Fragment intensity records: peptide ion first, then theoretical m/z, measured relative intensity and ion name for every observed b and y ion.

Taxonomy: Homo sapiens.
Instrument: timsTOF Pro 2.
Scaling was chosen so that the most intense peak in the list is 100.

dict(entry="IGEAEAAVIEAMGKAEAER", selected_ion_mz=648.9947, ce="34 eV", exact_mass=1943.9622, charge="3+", ions={300.155: (50, "b3"), 371.193: (66, "b4"), 375.199: (64, "y3"), 481.740: (89, "y9^2"), 500.235: (42, "b5"), 504.241: (10, "y4"), 546.261: (75, "y10^2"), 571.272: (48, "b6"), 575.278: (51, "y5"), 602.803: (62, "y11^2"), 642.309: (44, "b7"), 652.337: (100, "y12^2"), 687.856: (76, "y13^2"), 703.373: (39, "y6"), 723.375: (27, "y14^2"), 741.378: (50, "b8"), 760.395: (81, "y7"), 787.896: (34, "y15^2"), 823.414: (53, "y16^2"), 887.936: (24, "y17^2"), 891.435: (40, "y8"), 916.446: (12, "y18^2"), 962.472: (60, "y9"), 1091.515: (35, "y10"), 1204.599: (61, "y11"), 1303.667: (24, "y12"), 1374.705: (10, "y13"), 1574.784: (24, "y15")})

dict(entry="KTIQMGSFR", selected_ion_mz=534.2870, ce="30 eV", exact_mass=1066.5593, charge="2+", ions={343.234: (26, "b3"), 409.219: (23, "y3"), 466.241: (71, "y4"), 471.293: (36, "b4"), 597.281: (66, "y5"), 602.333: (33, "b5"), 725.340: (88, "y6"), 838.424: (100, "y7"), 939.472: (86, "y8")})

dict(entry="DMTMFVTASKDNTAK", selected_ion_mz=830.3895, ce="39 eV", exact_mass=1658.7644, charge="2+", ions={348.122: (61, "b3"), 433.241: (22, "y4"), 479.163: (53, "b4"), 548.267: (19, "y5"), 626.231: (64, "b5"), 676.362: (34, "y6"), 725.300: (23, "b6"), 763.394: (39, "y7"), 834.432: (19, "y8"), 897.384: (20, "b8"), 935.479: (53, "y9"), 1034.548: (100, "y10"), 1181.616: (36, "y11"), 1312.657: (19, "y12")})

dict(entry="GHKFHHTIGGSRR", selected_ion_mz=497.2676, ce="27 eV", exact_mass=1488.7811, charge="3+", ions={195.088: (100, "b2"), 372.688: (35, "b6^2"), 442.246: (37, "y8^2"), 532.295: (15, "y5"), 584.310: (15, "y10^2"), 645.379: (35, "y6"), 648.358: (60, "y11^2"), 744.369: (15, "b6"), 883.486: (46, "y8")})

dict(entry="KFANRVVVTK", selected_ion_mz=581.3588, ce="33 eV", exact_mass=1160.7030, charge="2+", ions={147.113: (100, "y1"), 347.229: (27, "y3"), 446.297: (61, "y4"), 617.352: (18, "b5"), 701.467: (43, "y6"), 815.489: (25, "b7"), 815.510: (11, "y7"), 886.547: (78, "y8"), 914.557: (41, "b8"), 1015.605: (11, "b9"), 1033.615: (49, "y9")})

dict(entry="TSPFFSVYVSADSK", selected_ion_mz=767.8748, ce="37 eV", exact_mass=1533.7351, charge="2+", ions={234.145: (44, "y2"), 349.172: (17, "y3"), 420.209: (26, "y4"), 433.208: (30, "b4"), 507.241: (62, "y5"), 580.277: (7, "b5"), 606.309: (36, "y6"), 667.309: (13, "b6"), 766.377: (7, "b7"), 769.373: (100, "y7"), 868.441: (48, "y8"), 929.440: (12, "b8"), 955.473: (34, "y9"), 1028.509: (26, "b9"), 1102.542: (50, "y10"), 1115.541: (7, "b10"), 1249.610: (33, "y11"), 1346.663: (8, "y12")})

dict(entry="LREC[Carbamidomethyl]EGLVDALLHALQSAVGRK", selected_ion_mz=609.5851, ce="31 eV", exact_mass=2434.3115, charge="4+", ions={309.190: (30, "y6^2"), 360.235: (35, "y3"), 459.304: (15, "y4"), 530.341: (73, "y5"), 533.809: (16, "y10^2"), 559.266: (30, "b4"), 590.352: (100, "y11^2"), 617.373: (47, "y6"), 646.893: (48, "y12^2"), 682.412: (62, "y13^2"), 739.926: (59, "y14^2"), 745.330: (14, "b6"), 745.432: (68, "y7"), 753.890: (12, "b13^2"), 789.409: (30, "b14^2"), 789.460: (68, "y15^2"), 858.414: (58, "b7"), 858.516: (38, "y8"), 929.553: (33, "y9")})

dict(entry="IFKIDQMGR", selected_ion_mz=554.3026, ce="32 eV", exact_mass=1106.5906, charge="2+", ions={491.239: (100, "y4"), 606.266: (39, "y5"), 719.350: (56, "y6"), 847.445: (61, "y7"), 994.514: (16, "y8")})

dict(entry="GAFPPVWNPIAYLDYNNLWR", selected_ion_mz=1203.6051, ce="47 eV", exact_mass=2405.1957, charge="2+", ions={361.198: (12, "y2"), 373.187: (67, "b4"), 470.240: (40, "b5"), 569.308: (44, "b6"), 755.388: (69, "b7"), 865.432: (12, "y6"), 869.430: (65, "b8"), 980.458: (41, "y7"), 1079.567: (25, "b10"), 1256.606: (100, "y9"), 1313.668: (30, "b12"), 1327.643: (65, "y10"), 1537.780: (29, "y12"), 1541.779: (12, "b14"), 1651.823: (30, "y13")})

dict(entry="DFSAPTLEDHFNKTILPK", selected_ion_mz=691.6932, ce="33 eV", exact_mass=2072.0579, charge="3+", ions={244.166: (63, "y2"), 263.103: (65, "b2"), 350.135: (56, "b3"), 357.250: (43, "y3"), 421.172: (40, "b4"), 549.327: (10, "y9^2"), 571.381: (10, "y5"), 671.362: (10, "y11^2"), 727.904: (31, "y12^2"), 778.428: (21, "y13^2"), 813.519: (55, "y7"), 826.954: (56, "y14^2"), 862.473: (58, "y15^2"), 905.989: (100, "y16^2"), 915.457: (41, "b16^2"), 960.588: (34, "y8"), 1097.647: (13, "y9"), 1212.674: (32, "y10"), 1341.716: (24, "y11")})